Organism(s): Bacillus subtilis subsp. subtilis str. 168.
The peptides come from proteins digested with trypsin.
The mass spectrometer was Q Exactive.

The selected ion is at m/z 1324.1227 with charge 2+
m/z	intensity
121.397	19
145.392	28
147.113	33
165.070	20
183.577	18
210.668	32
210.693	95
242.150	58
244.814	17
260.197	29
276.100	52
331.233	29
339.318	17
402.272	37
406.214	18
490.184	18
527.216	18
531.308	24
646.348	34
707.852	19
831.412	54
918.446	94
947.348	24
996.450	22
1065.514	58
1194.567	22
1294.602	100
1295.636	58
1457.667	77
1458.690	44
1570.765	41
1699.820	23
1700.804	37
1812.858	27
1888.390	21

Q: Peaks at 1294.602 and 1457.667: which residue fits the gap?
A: The step is 163.065; tyrosine (Y) has residue mass 163.063 and matches it.

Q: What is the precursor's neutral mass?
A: Mass (neutral) 2646.231 Da, computed as (m/z − 1.00728) × 2.

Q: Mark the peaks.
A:
y1 +K 147.113
y2 +L 260.197
y3 +A 331.233
y4 +A 402.272
y5 +E 531.308
y6 +D 646.348
y8 +GQ 831.412
y9 +S 918.446
y10 +F 1065.514
y12 +TQ 1294.602
y13 +Y 1457.667
y14 +L 1570.765
y15 +E 1699.820
y16 +L 1812.858
b2 +LQ 242.150
y21-H2O^2 1194.567
int. QM[Oxidation] 276.100

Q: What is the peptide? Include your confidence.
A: LQM[Oxidation]QGM[Oxidation]NLELYTQFSGQDEAALK (near certain, 99%)

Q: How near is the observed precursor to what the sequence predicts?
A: m/z (calc) = 1324.1226; error = +0.1 ppm.

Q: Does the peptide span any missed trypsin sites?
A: Missed sites: 0.

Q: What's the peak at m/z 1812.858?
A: For m/z 1812.858, the assignment is y16: the last 16 residues (LELYTQFSGQDEAALK), charge 1+.

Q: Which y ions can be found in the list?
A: y1, y2, y3, y4, y5, y6, y8, y9, y10, y12, y13, y14, y15 and y16.